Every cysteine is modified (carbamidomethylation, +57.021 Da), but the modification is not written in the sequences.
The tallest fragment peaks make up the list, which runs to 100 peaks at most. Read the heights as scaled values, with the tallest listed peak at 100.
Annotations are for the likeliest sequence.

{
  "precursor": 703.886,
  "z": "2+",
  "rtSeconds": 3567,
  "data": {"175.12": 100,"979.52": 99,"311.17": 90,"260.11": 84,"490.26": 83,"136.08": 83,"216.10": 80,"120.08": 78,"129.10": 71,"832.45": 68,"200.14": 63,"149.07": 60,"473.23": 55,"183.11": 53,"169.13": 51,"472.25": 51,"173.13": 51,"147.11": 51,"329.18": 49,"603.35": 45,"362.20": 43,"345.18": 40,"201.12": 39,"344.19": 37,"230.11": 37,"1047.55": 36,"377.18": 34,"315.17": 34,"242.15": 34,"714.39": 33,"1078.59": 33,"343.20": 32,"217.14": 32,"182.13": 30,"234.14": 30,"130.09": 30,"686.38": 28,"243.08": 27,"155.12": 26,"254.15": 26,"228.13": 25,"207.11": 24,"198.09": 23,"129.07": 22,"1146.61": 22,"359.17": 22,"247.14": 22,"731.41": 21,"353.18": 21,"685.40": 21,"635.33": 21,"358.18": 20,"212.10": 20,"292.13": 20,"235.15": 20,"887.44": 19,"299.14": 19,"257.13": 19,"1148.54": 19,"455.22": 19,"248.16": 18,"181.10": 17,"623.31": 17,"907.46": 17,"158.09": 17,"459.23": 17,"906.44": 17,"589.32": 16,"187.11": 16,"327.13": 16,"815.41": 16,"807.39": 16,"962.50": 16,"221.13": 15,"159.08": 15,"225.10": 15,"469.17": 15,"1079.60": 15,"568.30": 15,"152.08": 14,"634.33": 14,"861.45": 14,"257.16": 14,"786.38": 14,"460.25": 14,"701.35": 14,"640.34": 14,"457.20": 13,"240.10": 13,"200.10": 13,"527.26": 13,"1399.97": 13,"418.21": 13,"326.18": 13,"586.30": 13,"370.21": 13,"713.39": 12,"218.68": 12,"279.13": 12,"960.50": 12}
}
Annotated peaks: Imm-F 120.08 | y1-H2O 129.10 | y1-NH3 130.09 | y1 147.11 | a2 173.13 | b2-H2O 183.11 | b2 201.12 | y2 234.14 | b3-H2O 311.17 | internal SQV 315.17 | b3 329.18 | internal TQL 343.20 | y3-H2O 344.19 | y3-NH3 345.18 | internal FTQ-H2O 359.17 | y3 362.20 | internal QLQ 370.21 | internal FTQ 377.18 | y4-H2O 472.25 | y4-NH3 473.23 | y4 490.26 | y5 603.35 | y6-H2O 713.39 | y6-NH3 714.39 | y6 731.41 | y7-NH3 815.41 | y7 832.45 | y8-NH3 962.50 | y8 979.52 | y9 1078.59
Candidates, best first:
* LSQVFTQLQQSK: firm
Modified residues: none
Matched intensity: 44%
Bond coverage: 10 of 11
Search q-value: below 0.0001
Order taken from the database: L1-S2

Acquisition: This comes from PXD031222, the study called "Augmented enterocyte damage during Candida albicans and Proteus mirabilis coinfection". The study covers Candida albicans and Proteus mirabilis HI4320. The enzyme used for digestion was trypsin. For these measurements the instrument was Q Exactive HF.